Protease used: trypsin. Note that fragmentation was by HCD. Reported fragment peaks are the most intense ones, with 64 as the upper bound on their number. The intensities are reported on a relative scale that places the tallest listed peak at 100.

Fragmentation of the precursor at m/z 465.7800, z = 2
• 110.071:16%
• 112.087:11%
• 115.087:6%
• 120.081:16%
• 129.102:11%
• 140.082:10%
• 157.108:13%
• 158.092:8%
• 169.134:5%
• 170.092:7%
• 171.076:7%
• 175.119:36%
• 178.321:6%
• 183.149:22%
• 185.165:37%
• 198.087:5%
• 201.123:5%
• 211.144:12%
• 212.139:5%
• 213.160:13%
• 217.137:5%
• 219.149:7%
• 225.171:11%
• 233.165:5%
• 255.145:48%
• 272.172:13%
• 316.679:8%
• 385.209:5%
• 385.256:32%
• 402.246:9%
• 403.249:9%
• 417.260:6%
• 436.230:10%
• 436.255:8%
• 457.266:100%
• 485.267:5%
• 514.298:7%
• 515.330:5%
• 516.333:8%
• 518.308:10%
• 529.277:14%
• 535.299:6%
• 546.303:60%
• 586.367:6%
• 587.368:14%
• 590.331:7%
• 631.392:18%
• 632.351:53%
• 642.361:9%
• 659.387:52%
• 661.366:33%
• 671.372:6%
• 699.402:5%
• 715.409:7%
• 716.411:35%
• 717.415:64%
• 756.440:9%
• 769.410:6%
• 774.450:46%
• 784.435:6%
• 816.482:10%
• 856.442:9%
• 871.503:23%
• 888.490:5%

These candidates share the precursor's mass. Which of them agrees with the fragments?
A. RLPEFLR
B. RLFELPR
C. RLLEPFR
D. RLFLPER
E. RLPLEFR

B fits best. How many b and y ions match? 4 for A, 10 for B, 4 for C, 6 for D and 4 for E.

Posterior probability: 99%
Peak identities: 457.27 prec-NH3(2+) | 546.30 b4 | 659.39 b5 | 255.15 y2-NH3 | 774.45 y6 | 175.12 y1 | 661.37 y5 | 385.26 y3 | 183.15 LP-CO internal | 631.39 a5 | 120.08 immonium F | 529.28 b4-NH3 | 272.17 y2 | 157.11 y1-H2O | 211.14 LP internal | 112.09 immonium R-NH3 | 518.31 a4 | 756.44 b6 | 642.36 b5-NH3 | 158.09 y1-NH3 | 514.30 y4 | 417.26 b3
Further peaks fit a co-eluting peptide: QSPILSHPVFNR, charge 3, m/z 465.59; its peaks: 436.23 y3 | 535.30 y4 | 632.35 y5 | 769.41 y6 | 856.44 y7